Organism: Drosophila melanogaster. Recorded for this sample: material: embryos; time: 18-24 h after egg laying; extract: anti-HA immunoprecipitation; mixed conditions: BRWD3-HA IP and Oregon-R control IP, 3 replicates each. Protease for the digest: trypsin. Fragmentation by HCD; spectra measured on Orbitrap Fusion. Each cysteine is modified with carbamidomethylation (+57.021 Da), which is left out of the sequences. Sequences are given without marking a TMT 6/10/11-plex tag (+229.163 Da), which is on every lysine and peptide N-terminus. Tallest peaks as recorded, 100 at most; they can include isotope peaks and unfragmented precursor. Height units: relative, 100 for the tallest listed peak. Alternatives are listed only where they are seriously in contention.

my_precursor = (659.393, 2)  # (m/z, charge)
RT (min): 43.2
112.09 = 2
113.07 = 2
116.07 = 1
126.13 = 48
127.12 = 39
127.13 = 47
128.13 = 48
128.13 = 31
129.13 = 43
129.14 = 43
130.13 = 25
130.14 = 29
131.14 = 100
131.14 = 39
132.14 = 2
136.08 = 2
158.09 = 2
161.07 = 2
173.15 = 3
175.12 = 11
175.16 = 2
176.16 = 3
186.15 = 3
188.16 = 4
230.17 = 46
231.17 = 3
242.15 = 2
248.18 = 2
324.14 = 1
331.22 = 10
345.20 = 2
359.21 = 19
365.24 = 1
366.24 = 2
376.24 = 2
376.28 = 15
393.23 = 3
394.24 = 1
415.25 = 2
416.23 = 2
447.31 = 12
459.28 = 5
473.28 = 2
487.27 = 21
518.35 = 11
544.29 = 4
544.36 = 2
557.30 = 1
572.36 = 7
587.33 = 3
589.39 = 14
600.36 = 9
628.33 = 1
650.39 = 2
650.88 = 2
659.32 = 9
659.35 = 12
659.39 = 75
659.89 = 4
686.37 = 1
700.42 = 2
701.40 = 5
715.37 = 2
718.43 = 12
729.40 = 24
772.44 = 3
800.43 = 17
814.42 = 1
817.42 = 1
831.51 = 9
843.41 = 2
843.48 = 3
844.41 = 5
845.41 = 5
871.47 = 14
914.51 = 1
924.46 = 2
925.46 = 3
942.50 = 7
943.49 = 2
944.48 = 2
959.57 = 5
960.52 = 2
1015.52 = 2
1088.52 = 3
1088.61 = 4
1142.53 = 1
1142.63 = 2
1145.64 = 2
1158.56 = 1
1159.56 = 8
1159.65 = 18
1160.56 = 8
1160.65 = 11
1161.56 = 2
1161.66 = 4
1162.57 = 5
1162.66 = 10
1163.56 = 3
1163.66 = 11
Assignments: reporter = 126.13, reporter = 127.12, reporter = 127.13, reporter = 128.13, reporter = 128.13, reporter = 129.13, reporter = 129.14, reporter = 130.13, reporter = 130.14, reporter = 131.14, reporter = 131.14, reporter M+1 = 132.14, whole tag = 230.17, whole tag M+1 = 231.17, int(QL) = 242.15, a1 = 331.22, b1 = 359.21, y1 = 376.28, y2 = 447.31, a2 = 459.28, b2 = 487.27, y3 = 518.35, a3 = 572.36, y4 = 589.39, b3 = 600.36, prec-H2O^2+ = 650.39, prec-NH3^2+ = 650.88, prec^2+ = 659.39, prec^2+ M+1 = 659.89, y5-H2O = 700.42, y5-NH3 = 701.40, y5 = 718.43, b4 = 729.40, a5 = 772.44, b5 = 800.43, y6 = 831.51, a6 = 843.48, b6 = 871.47, a7 = 914.51, b7 = 942.50, y7 = 959.57
Rank 1: EQLEAAAK
Est. probability: 99%
Other candidates: n/a
Molecular formula: C52[13C]8H102N12[15N]2O18
Intensity explained: 80%
Backbone bonds with an ion: 7 of 7
Neutral mass: 1316.771 Da